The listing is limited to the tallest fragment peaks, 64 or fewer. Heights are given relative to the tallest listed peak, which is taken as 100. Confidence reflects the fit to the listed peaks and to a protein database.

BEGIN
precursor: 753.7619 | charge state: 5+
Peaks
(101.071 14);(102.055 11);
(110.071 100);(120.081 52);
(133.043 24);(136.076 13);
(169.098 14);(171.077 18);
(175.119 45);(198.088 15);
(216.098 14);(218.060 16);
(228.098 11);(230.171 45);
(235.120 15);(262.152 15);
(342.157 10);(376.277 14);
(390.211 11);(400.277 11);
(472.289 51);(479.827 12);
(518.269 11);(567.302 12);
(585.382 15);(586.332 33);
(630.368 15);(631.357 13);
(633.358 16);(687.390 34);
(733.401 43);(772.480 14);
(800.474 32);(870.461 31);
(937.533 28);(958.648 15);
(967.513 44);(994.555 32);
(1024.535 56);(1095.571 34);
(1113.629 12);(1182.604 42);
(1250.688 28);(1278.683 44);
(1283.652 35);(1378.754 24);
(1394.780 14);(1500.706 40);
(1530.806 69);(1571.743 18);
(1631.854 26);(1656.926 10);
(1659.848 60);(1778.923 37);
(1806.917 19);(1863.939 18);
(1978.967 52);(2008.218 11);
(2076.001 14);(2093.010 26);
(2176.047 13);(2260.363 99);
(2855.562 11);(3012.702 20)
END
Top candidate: (+229.16)-GLTEGLHGFHVH(+15.99)EFGDNTAGC(+57.02)TSAGPHFNPLSR (70%); alternatively other (30%)
Neutral mass: 3763.773 Da
Peak annotations:
ion	m/z
y1	175.119
y2	262.152
y4	472.289
y5	586.332
y6	733.401
y7	870.461
y8	967.513
y9	1024.535
y10	1095.571
y11	1182.604
y12	1283.652
y14	1500.706
y15	1571.743
b2	400.277
b4	630.368
b5	687.390
b6	800.474
b7	937.533
b8	994.555
b10	1278.683
b12	1530.806
b13	1659.848
b14	1806.917
b15	1863.939
b16	1978.967
b17	2093.010
b17-17	2076.001
b18-18	2176.047
a6	772.480
a10	1250.688
a13	1631.854
a14	1778.923
int. NT-18	198.088
int. NT	216.098
int. GC(+57.02)	218.060
int. PH	235.120
int. HGF	342.157
immonium E	102.055
immonium H	110.071
immonium F	120.081
immonium C(cam)	133.043
whole tag	230.171

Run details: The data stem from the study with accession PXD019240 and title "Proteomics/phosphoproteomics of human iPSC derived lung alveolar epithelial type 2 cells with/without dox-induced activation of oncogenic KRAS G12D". Species: Homo sapiens. Digested with trypsin. Spectra were acquired on Q Exactive HF-X. These are deconvoluted peaks, so an ion of higher charge, the precursor included, can appear at its 1+ m/z.